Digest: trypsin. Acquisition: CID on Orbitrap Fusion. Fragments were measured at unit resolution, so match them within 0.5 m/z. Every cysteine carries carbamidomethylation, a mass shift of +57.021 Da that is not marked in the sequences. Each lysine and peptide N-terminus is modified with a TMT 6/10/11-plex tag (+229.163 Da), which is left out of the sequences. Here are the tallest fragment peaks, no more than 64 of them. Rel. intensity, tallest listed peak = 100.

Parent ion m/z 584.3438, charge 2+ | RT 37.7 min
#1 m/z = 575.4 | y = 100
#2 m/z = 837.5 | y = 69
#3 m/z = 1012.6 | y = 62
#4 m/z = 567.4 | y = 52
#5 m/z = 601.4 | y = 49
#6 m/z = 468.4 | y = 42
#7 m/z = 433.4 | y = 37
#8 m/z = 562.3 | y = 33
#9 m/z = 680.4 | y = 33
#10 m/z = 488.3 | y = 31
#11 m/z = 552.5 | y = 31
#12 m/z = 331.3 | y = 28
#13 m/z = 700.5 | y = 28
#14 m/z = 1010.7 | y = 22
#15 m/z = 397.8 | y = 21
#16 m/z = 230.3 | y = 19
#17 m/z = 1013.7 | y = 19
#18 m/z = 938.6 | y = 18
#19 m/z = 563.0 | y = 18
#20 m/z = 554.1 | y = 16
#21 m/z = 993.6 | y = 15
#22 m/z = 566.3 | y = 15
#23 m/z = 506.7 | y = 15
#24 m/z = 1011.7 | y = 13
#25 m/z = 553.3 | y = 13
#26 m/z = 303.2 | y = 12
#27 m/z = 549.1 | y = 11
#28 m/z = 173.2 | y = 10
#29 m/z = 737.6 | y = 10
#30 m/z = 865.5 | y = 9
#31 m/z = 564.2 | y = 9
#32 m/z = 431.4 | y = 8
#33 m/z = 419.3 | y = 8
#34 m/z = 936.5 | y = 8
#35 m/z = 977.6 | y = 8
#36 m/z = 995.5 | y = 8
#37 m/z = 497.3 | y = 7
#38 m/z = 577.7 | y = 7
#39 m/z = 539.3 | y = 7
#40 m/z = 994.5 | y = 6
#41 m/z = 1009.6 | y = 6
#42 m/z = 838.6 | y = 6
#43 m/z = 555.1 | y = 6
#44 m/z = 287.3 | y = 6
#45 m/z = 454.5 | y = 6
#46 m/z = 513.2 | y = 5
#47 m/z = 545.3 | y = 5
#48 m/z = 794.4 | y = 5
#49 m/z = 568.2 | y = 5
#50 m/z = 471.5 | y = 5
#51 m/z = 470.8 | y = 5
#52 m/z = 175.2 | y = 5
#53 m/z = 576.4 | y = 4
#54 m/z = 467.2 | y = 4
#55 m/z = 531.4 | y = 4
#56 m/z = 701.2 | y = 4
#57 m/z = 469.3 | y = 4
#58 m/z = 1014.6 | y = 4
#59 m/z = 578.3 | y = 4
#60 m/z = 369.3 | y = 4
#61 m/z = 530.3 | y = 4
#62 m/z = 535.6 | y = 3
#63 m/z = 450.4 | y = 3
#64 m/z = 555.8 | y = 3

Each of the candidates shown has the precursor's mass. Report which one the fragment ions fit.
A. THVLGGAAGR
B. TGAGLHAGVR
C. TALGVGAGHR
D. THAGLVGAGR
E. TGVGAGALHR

Chosen: A (THVLGGAAGR). Ion matches (b and y): 21 for A, 7 for B, 7 for C, 14 for D and 7 for E.

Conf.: very strong
Ion assignments: 175.2 = y1 +R; 303.2 = y3 +AG; 431.4 = y5 +GA; 488.3 = y6 +G; 601.4 = y7 +L; 700.5 = y8 +V; 837.5 = y9 +H; 419.3 = y9^2+; 331.3 = b1 +T; 468.4 = b2 +H; 567.4 = b3 +V; 680.4 = b4 +L; 737.6 = b5 +G; 794.4 = b6 +G; 397.8 = b6^2+; 865.5 = b7 +A; 433.4 = b7^2+; 936.5 = b8 +A; 993.6 = b9 +G; 450.4 = b2-H2O; 539.3 = a3; 575.4 = precursor-H2O^2+; 469.3 = b2 iso1; 568.2 = b3 iso1; 838.6 = y9 iso1; 994.5 = b9 iso1